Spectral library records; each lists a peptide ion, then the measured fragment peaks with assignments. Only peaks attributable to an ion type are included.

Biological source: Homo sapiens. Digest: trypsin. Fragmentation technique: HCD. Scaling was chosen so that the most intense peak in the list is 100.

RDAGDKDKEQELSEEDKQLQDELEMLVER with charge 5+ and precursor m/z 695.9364
mass=215.14, height=5 (internal EL-CO)
mass=243.13, height=10 (internal EL)
mass=245.08, height=10 (internal ED)
mass=272.13, height=9 (b2)
mass=304.16, height=28 (y2)
mass=403.23, height=65 (y3)
mass=515.22, height=14 (b5)
mass=516.31, height=70 (y4)
mass=534.58, height=8 (b14+++)
mass=636.79, height=17 (b11++)
mass=647.35, height=100 (y5)
mass=693.34, height=30 (b12++)
mass=701.33, height=11 (b18+++)
mass=736.85, height=11 (b13++)
mass=737.36, height=12 (b13++ 13C)
mass=739.01, height=18 (b19+++)
mass=758.39, height=13 (y6-H2O)
mass=759.37, height=4 (y6-NH3)
mass=776.40, height=92 (y6)
mass=781.71, height=5 (b20+++)
mass=801.37, height=10 (b14++)
mass=801.87, height=13 (b14++ 13C)
mass=820.05, height=31 (b21+++)
mass=857.39, height=24 (b15-NH3++)
mass=863.06, height=65 (b22+++)
mass=865.90, height=12 (b15++)
mass=889.49, height=26 (y7)
mass=900.75, height=24 (b23+++)
mass=923.41, height=23 (b16++)
mass=943.78, height=38 (b24+++)
mass=987.45, height=17 (b17++)
mass=1018.51, height=5 (y8)
mass=1133.55, height=5 (y9)
Estimated confidence: 99%